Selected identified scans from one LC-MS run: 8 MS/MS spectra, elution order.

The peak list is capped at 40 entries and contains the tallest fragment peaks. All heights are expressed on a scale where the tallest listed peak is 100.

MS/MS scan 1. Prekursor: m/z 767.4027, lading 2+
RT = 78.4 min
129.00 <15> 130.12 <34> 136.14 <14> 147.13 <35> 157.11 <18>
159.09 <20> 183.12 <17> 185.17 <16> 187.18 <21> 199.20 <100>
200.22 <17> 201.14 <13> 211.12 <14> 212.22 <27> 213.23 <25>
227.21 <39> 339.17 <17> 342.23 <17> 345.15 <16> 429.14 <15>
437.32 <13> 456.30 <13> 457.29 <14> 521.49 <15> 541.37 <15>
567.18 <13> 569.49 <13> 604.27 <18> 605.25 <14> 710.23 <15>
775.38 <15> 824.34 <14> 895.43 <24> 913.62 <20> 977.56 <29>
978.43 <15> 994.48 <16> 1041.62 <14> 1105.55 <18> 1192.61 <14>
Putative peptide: LIDSPLQVTM[Oxidation]WSK
Confidence: almost certain
Intensity explained: 40%; Cleavages seen: 6 of 12; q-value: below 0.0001; Species: Mycolicibacterium smegmatis
Fragment ions:
129.00 <15> [?] 130.12 <34> [y_1-NH3] 136.14 <14> [?] 147.13 <35> [y_1] 157.11 <18> [?]
159.09 <20> [W immonium] 183.12 <17> [?] 185.17 <16> [?] 187.18 <21> [?] 199.20 <100> [a_2]
200.22 <17> [?] 201.14 <13> [?] 211.12 <14> [?] 212.22 <27> [?] 213.23 <25> [?]
227.21 <39> [b_2] 339.17 <17> [?] 342.23 <17> [b_3] 345.15 <16> [?] 429.14 <15> [b_4]
437.32 <13> [?] 456.30 <13> [?] 457.29 <14> [?] 521.49 <15> [?] 541.37 <15> [?]
567.18 <13> [y_4] 569.49 <13> [?] 604.27 <18> [?] 605.25 <14> [?] 710.23 <15> [?]
775.38 <15> [?] 824.34 <14> [?] 895.43 <24> [y_7] 913.62 <20> [?] 977.56 <29> [?]
978.43 <15> [?] 994.48 <16> [?] 1041.62 <14> [?] 1105.55 <18> [y_9] 1192.61 <14> [y_10]

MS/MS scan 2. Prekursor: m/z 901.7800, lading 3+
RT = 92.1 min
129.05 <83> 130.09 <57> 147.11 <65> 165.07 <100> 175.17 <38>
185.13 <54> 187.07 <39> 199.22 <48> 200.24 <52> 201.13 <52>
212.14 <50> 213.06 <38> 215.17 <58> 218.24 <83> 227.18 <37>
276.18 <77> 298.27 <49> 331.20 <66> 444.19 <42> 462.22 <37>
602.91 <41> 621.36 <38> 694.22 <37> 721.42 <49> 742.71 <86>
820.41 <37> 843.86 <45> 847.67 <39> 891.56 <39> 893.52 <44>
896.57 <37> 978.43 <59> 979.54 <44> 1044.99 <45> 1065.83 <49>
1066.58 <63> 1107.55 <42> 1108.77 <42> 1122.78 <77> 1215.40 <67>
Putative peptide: M[Oxidation]QGQLDTDLSDLGRDQAAAAAEVLAK
Confidence: highly likely
Intensity explained: 25%; Cleavages seen: 6 of 25; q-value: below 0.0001; Species: Mycolicibacterium smegmatis
Fragment ions:
129.05 <83> [?] 130.09 <57> [?] 147.11 <65> [y_1] 165.07 <100> [?] 175.17 <38> [?]
185.13 <54> [?] 187.07 <39> [?] 199.22 <48> [?] 200.24 <52> [y_2-H2O] 201.13 <52> [?]
212.14 <50> [?] 213.06 <38> [?] 215.17 <58> [?] 218.24 <83> [y_2] 227.18 <37> [?]
276.18 <77> [b_2] 298.27 <49> [?] 331.20 <66> [y_3] 444.19 <42> [?] 462.22 <37> [?]
602.91 <41> [?] 621.36 <38> [?] 694.22 <37> [?] 721.42 <49> [?] 742.71 <86> [y_15++]
820.41 <37> [?] 843.86 <45> [y_17++ or y_9] 847.67 <39> [?] 891.56 <39> [?] 893.52 <44> [?]
896.57 <37> [?] 978.43 <59> [?] 979.54 <44> [?] 1044.99 <45> [?] 1065.83 <49> [y_21++]
1066.58 <63> [?] 1107.55 <42> [?] 1108.77 <42> [?] 1122.78 <77> [?] 1215.40 <67> [?]

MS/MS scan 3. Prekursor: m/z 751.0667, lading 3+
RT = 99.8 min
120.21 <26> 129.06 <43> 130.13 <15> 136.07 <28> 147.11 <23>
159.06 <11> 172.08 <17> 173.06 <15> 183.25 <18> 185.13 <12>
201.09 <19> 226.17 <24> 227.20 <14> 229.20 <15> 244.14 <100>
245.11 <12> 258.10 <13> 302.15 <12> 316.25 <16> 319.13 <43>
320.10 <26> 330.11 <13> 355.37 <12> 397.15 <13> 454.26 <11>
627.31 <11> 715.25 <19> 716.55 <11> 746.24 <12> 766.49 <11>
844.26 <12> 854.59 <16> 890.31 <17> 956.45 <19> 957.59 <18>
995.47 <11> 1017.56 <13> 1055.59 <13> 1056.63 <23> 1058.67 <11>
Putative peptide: KPLDALTDYLDKLDSYGVPK
Confidence: highly likely
Intensity explained: 36%; Cleavages seen: 7 of 19; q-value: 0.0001
Fragment ions:
120.21 <26> [?] 129.06 <43> [y_1-H2O] 130.13 <15> [?] 136.07 <28> [Y immonium] 147.11 <23> [y_1]
159.06 <11> [?] 172.08 <17> [y_3++] 173.06 <15> [?] 183.25 <18> [?] 185.13 <12> [?]
201.09 <19> [?] 226.17 <24> [b_2] 227.20 <14> [?] 229.20 <15> [?] 244.14 <100> [y_2]
245.11 <12> [?] 258.10 <13> [?] 302.15 <12> [?] 316.25 <16> [?] 319.13 <43> [?]
320.10 <26> [?] 330.11 <13> [?] 355.37 <12> [?] 397.15 <13> [?] 454.26 <11> [b_4]
627.31 <11> [?] 715.25 <19> [?] 716.55 <11> [?] 746.24 <12> [?] 766.49 <11> [?]
844.26 <12> [?] 854.59 <16> [b_8] 890.31 <17> [?] 956.45 <19> [?] 957.59 <18> [?]
995.47 <11> [?] 1017.56 <13> [b_9] 1055.59 <13> [?] 1056.63 <23> [?] 1058.67 <11> [?]

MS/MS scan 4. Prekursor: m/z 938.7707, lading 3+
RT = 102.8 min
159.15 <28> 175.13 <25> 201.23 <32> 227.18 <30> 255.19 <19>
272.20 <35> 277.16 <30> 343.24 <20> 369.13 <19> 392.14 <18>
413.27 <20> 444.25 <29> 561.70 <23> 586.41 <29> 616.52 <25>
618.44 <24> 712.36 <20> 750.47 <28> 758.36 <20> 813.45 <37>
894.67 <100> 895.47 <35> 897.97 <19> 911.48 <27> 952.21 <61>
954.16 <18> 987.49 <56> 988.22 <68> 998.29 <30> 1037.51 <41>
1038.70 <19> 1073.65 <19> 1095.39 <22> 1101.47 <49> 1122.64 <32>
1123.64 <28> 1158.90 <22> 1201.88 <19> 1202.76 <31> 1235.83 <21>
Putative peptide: EDFELWSLAVSAINGC[Carbamidomethyl]GHC[Carbamidomethyl]LAAHEK
Confidence: highly likely
Intensity explained: 11%; Cleavages seen: 4 of 24; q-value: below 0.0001; Species: Mycolicibacterium smegmatis
Fragment ions:
159.15 <28> [W immonium] 175.13 <25> [?] 201.23 <32> [?] 227.18 <30> [?] 255.19 <19> [?]
272.20 <35> [?] 277.16 <30> [?] 343.24 <20> [?] 369.13 <19> [?] 392.14 <18> [b_3]
413.27 <20> [y_3] 444.25 <29> [?] 561.70 <23> [?] 586.41 <29> [?] 616.52 <25> [?]
618.44 <24> [?] 712.36 <20> [?] 750.47 <28> [?] 758.36 <20> [?] 813.45 <37> [?]
894.67 <100> [?] 895.47 <35> [?] 897.97 <19> [y_17++] 911.48 <27> [?] 952.21 <61> [?]
954.16 <18> [?] 987.49 <56> [?] 988.22 <68> [?] 998.29 <30> [y_19++] 1037.51 <41> [?]
1038.70 <19> [?] 1073.65 <19> [?] 1095.39 <22> [?] 1101.47 <49> [?] 1122.64 <32> [?]
1123.64 <28> [?] 1158.90 <22> [?] 1201.88 <19> [b_22++] 1202.76 <31> [?] 1235.83 <21> [?]

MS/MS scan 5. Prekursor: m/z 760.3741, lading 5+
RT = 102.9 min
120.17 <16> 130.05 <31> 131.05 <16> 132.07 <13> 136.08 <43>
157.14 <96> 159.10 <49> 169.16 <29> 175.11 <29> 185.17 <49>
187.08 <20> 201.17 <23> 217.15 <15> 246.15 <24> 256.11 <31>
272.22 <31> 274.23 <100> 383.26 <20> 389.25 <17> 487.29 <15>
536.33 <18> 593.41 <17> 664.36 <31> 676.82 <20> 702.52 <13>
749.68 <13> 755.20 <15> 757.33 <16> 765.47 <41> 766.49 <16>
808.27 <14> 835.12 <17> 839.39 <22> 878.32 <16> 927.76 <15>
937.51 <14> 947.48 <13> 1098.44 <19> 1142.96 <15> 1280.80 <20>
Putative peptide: AISPAVDVTNYVMLEFGHPMHAHDSSLITGAFDVR
Confidence: highly likely
Intensity explained: 54%; Cleavages seen: 11 of 34; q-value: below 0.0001; Species: Mycolicibacterium smegmatis
Fragment ions:
120.17 <16> [F immonium] 130.05 <31> [?] 131.05 <16> [?] 132.07 <13> [?] 136.08 <43> [Y immonium]
157.14 <96> [a_2 or y_1-H2O] 159.10 <49> [?] 169.16 <29> [?] 175.11 <29> [y_1] 185.17 <49> [b_2]
187.08 <20> [?] 201.17 <23> [?] 217.15 <15> [?] 246.15 <24> [?] 256.11 <31> [?]
272.22 <31> [b_3] 274.23 <100> [y_2] 383.26 <20> [y_7++] 389.25 <17> [y_3] 487.29 <15> [?]
536.33 <18> [y_4] 593.41 <17> [?] 664.36 <31> [y_6] 676.82 <20> [?] 702.52 <13> [?]
749.68 <13> [?] 755.20 <15> [?] 757.33 <16> [?] 765.47 <41> [y_7] 766.49 <16> [y_7 iso1]
808.27 <14> [?] 835.12 <17> [?] 839.39 <22> [?] 878.32 <16> [?] 927.76 <15> [y_17++]
937.51 <14> [?] 947.48 <13> [?] 1098.44 <19> [y_20++] 1142.96 <15> [?] 1280.80 <20> [y_12]

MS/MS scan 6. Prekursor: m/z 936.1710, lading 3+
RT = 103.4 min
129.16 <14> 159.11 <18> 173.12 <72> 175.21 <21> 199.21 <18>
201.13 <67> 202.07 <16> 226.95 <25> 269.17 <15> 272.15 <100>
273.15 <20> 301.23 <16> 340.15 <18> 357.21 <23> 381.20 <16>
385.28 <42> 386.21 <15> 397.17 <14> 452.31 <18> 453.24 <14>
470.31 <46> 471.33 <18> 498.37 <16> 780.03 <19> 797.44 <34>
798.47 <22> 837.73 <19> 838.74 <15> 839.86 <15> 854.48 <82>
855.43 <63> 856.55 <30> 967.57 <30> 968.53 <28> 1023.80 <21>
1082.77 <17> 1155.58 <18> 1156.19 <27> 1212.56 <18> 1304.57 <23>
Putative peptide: TVALIGDLTFVHDSSGLLIGPTEPTPR
Confidence: highly likely
Intensity explained: 54%; Cleavages seen: 8 of 26; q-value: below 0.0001; Species: Mycolicibacterium smegmatis
Fragment ions:
129.16 <14> [?] 159.11 <18> [?] 173.12 <72> [a_2] 175.21 <21> [y_1] 199.21 <18> [?]
201.13 <67> [b_2] 202.07 <16> [?] 226.95 <25> [?] 269.17 <15> [?] 272.15 <100> [b_3 or y_2]
273.15 <20> [?] 301.23 <16> [?] 340.15 <18> [?] 357.21 <23> [?] 381.20 <16> [?]
385.28 <42> [b_4] 386.21 <15> [b_4 iso1] 397.17 <14> [?] 452.31 <18> [y_4-H2O] 453.24 <14> [?]
470.31 <46> [y_4] 471.33 <18> [y_4 iso1] 498.37 <16> [b_5] 780.03 <19> [?] 797.44 <34> [y_7]
798.47 <22> [y_7 iso1] 837.73 <19> [?] 838.74 <15> [?] 839.86 <15> [?] 854.48 <82> [y_8]
855.43 <63> [?] 856.55 <30> [?] 967.57 <30> [y_9] 968.53 <28> [?] 1023.80 <21> [?]
1082.77 <17> [?] 1155.58 <18> [y_22++] 1156.19 <27> [?] 1212.56 <18> [?] 1304.57 <23> [?]

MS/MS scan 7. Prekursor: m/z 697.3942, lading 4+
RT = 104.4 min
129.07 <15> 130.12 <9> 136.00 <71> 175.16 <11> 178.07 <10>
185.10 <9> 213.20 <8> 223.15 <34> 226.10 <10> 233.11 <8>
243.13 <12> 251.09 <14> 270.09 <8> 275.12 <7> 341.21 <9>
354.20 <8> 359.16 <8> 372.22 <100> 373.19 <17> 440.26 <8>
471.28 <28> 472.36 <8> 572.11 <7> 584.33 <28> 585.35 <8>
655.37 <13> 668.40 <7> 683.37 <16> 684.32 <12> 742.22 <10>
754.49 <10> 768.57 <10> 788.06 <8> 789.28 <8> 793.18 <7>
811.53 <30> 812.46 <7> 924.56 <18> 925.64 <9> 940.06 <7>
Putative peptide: YSSSLELEEAVKKADLVIGAVLVPGAK
Confidence: almost certain
Intensity explained: 73%; Cleavages seen: 12 of 26; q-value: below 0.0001; Species: Mycolicibacterium smegmatis
Fragment ions:
129.07 <15> [y_1-H2O] 130.12 <9> [?] 136.00 <71> [Y immonium] 175.16 <11> [?] 178.07 <10> [?]
185.10 <9> [?] 213.20 <8> [b_4++] 223.15 <34> [a_2] 226.10 <10> [?] 233.11 <8> [b_2-H2O]
243.13 <12> [?] 251.09 <14> [b_2] 270.09 <8> [?] 275.12 <7> [y_3] 341.21 <9> [?]
354.20 <8> [y_4-H2O] 359.16 <8> [?] 372.22 <100> [y_4] 373.19 <17> [y_4 iso1] 440.26 <8> [?]
471.28 <28> [y_5] 472.36 <8> [y_5 iso1] 572.11 <7> [?] 584.33 <28> [y_6] 585.35 <8> [y_6 iso1]
655.37 <13> [?] 668.40 <7> [?] 683.37 <16> [y_7] 684.32 <12> [?] 742.22 <10> [?]
754.49 <10> [y_8] 768.57 <10> [b_14++] 788.06 <8> [?] 789.28 <8> [?] 793.18 <7> [?]
811.53 <30> [y_9] 812.46 <7> [y_9 iso1] 924.56 <18> [y_10] 925.64 <9> [y_10 iso1] 940.06 <7> [y_19++]

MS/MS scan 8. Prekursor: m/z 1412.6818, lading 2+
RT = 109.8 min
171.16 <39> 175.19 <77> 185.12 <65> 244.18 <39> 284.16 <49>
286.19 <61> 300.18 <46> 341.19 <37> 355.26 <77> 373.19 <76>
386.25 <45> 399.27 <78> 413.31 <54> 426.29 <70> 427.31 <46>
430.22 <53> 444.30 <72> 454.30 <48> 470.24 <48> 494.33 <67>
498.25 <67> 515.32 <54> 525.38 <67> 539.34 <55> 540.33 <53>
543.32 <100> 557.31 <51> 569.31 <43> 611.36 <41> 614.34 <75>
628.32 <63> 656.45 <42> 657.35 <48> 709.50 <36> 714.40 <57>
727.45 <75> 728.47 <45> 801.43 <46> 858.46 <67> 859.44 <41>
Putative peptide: LGSDVALALDVAATEFYTEGSGYAFEK
Confidence: highly likely
Intensity explained: 33%; Cleavages seen: 10 of 26; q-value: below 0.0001; Species: Mycolicibacterium smegmatis
Fragment ions:
171.16 <39> [b_2] 175.19 <77> [?] 185.12 <65> [?] 244.18 <39> [?] 284.16 <49> [?]
286.19 <61> [?] 300.18 <46> [?] 341.19 <37> [?] 355.26 <77> [?] 373.19 <76> [b_4]
386.25 <45> [?] 399.27 <78> [?] 413.31 <54> [?] 426.29 <70> [?] 427.31 <46> [?]
430.22 <53> [?] 444.30 <72> [?] 454.30 <48> [b_5-H2O] 470.24 <48> [?] 494.33 <67> [y_4]
498.25 <67> [?] 515.32 <54> [?] 525.38 <67> [?] 539.34 <55> [?] 540.33 <53> [?]
543.32 <100> [b_6] 557.31 <51> [?] 569.31 <43> [?] 611.36 <41> [?] 614.34 <75> [?]
628.32 <63> [?] 656.45 <42> [b_7] 657.35 <48> [y_5] 709.50 <36> [?] 714.40 <57> [y_6]
727.45 <75> [b_8] 728.47 <45> [b_8 iso1] 801.43 <46> [y_7] 858.46 <67> [y_8] 859.44 <41> [y_8 iso1]

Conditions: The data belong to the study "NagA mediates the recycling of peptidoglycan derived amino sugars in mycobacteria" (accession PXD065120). Origin (species): Mycolicibacterium smegmatis. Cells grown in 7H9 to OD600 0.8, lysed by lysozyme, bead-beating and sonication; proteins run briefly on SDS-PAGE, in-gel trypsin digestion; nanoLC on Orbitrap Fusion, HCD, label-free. Digestion enzyme: trypsin. Note that the instrument was Orbitrap Fusion. Expect fragment mass errors of up to 0.5 m/z.